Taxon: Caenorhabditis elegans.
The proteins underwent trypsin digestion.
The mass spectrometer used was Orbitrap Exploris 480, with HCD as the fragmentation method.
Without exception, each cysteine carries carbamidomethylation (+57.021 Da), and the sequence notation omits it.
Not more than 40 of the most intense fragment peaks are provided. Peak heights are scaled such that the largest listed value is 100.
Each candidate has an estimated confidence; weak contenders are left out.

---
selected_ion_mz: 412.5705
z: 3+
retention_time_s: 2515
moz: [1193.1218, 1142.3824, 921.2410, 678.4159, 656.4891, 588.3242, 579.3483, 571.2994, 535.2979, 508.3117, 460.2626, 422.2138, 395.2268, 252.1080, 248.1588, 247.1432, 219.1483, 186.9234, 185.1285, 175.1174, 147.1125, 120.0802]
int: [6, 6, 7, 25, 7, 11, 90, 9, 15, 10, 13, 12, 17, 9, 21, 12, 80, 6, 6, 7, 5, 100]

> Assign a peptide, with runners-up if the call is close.
NHVALLQVWR
Confidence: 99%

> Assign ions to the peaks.
- 175.12: y_1
- 252.11: b_2
- 422.21: b_4
- 460.26: y_3
- 535.30: b_5
- 571.30: y_4-17
- 588.32: y_4

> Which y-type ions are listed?
y1, y3 and y4.

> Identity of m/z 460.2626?
The m/z 460.2626 peak is y_3, meaning the last 3 residues (VWR), charge 1+.